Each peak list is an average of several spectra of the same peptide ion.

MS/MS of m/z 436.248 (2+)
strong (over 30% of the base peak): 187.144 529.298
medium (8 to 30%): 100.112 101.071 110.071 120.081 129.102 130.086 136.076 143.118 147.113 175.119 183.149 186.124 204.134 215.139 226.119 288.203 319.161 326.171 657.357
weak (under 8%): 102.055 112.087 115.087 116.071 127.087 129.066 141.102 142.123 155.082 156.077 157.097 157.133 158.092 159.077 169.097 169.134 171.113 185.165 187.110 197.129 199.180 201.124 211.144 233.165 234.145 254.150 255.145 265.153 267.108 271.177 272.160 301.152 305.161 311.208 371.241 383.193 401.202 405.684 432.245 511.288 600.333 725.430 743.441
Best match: TLGAPIDGK
Confidence in the match: 0.99
Also possible: none in contention
PTMs: none; Chemical formula: C38H66N10O13; Intensity explained: 66%; Source protein: ATP synthase subunit alpha (atpA, P0ABB0); Position in protein: 110-118; Organism: Escherichia coli; Stretches of unproven order: T1-L2
Identified fragments: y1 at 147.11; y2 at 204.13; y3 at 319.16; y4 at 432.25; y5 at 529.30; y5^2+ at 265.15; y6 at 600.33; y7 at 657.36; b2 at 215.14; b3 at 272.16; y1-H2O at 129.10; y1-NH3 at 130.09; y2-H2O at 186.12; y2-NH3 at 187.11; y3-H2O at 301.15; y5-H2O at 511.29; b2-H2O at 197.13; b3-H2O at 254.15; a2 at 187.14; GA-CO internal at 101.07; GA internal at 129.07; AP-CO internal at 141.10; LG-CO internal at 143.12; AP internal at 169.10; LG internal at 171.11; PI-CO internal at 183.15; PI internal at 211.14; GAP internal at 226.12; PID internal at 326.17; PIDG internal at 383.19

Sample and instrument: The biological material was derived from Escherichia coli. Note that fragmentation was by HCD.